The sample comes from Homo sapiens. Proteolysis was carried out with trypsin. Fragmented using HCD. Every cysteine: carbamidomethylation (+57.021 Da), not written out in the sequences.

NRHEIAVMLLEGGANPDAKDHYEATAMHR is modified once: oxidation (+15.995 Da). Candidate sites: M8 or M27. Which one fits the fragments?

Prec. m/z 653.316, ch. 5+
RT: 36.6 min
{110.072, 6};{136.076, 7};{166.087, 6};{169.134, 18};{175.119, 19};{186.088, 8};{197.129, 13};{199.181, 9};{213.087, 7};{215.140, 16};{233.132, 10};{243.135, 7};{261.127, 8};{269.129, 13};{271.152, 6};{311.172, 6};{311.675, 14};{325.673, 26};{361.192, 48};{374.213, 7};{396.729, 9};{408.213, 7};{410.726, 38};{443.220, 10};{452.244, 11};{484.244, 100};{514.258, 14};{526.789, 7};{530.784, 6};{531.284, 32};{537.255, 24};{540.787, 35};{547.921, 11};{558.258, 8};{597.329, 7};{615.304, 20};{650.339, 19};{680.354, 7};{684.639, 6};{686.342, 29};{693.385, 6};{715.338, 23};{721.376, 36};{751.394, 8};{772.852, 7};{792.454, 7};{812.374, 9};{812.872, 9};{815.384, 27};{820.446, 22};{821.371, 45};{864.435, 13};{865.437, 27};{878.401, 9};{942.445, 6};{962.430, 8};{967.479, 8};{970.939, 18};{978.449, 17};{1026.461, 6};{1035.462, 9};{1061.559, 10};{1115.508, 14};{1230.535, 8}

For b8++ at 484.244, b9++ at 540.787 and y14++ at 821.371, M8 gives a match and placement on M27 gives none. The modification is located at M8, i.e. NRHEIAVM(ox)LLEGGANPDAKDHYEATAMHR.

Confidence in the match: secure, 99%
Interpreted peaks:
mz,ion
110.072,imm. H
136.076,imm. Y
175.119,y1+
186.088,AN internal
213.087,PD internal
215.140,EI-CO internal
233.132,M(ox)L-CO internal
243.135,EI internal
261.127,M(ox)L internal
269.129,b4++
271.152,b2+
325.673,b5++
361.192,b6++
374.213,M(ox)LL internal
408.213,b3+
410.726,b7++
443.220,y3+
484.244,b8++
514.258,y4+
537.255,b4+
540.787,b9++
547.921,y14+++
558.258,y9++
597.329,b10++
615.304,y5+
650.339,b5+
686.342,y6+
693.385,a6+
715.338,y12++
721.376,b6+
772.852,y13++
792.454,a7+
812.374,y14-H2O++
812.872,y14-NH3++
815.384,y7+
820.446,b7+
821.371,y14++
878.401,y15++
962.430,y18-NH3++
967.479,b8+
970.939,y18++
978.449,y8+
1026.461,y19-H2O++
1035.462,y19++
1115.508,y9+
1230.535,y10+